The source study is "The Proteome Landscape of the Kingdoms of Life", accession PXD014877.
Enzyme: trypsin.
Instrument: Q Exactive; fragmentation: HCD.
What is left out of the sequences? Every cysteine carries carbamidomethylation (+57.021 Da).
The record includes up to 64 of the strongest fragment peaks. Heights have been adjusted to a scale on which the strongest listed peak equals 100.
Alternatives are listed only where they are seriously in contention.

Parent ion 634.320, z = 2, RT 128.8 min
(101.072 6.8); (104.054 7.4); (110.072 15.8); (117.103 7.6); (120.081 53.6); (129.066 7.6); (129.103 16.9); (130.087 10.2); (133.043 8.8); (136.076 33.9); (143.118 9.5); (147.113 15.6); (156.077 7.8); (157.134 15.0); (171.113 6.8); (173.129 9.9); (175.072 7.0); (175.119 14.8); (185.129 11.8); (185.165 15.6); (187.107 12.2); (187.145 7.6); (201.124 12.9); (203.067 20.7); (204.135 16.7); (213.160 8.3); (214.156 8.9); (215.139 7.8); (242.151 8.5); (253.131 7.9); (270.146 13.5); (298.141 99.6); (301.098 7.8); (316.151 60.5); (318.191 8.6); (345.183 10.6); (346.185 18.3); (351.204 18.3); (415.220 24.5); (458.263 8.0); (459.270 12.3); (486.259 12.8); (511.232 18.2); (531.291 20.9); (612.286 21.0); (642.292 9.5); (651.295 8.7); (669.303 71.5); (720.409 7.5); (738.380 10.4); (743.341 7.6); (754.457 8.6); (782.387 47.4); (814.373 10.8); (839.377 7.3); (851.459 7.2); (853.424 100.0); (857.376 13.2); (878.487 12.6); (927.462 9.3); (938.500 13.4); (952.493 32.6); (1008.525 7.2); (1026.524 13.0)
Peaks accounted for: 120.081 imm(F), 129.103 y1-H2O, 130.087 y1-NH3, 133.043 imm(C(cam)), 143.118 internal-VA-CO, 147.113 y1, 157.134 internal-AL-CO, 171.113 internal-VA, 173.129 internal-SL-CO, 175.072 a2, 185.129 internal-AL, 185.165 internal-LV-CO, 187.107 y2-NH3, 201.124 internal-SL, 203.067 b2, 204.135 y2, 213.160 internal-LV, 242.151 internal-ALG, 298.141 b3-H2O, 316.151 b3, 351.204 y3, 415.220 b4, 458.263 a5, 486.259 b5, 511.232 y4, 612.286 y5, 651.295 y6-H2O, 669.303 y6, 782.387 y7, 853.424 y8, 952.493 y9
Rank 1: DSLVALGTCFGK - 0.99
PTMs: only the fixed ones
Formula: C55H90N14O18S
Share of listed intensity explained: 68%
Source protein: 60S ribosome subunit biogenesis protein NIP7 homolog (NIP7, A0A8V0Y567)
Residues: 67-78
Organism: Gallus gallus
Observed mass: 1266.625 Da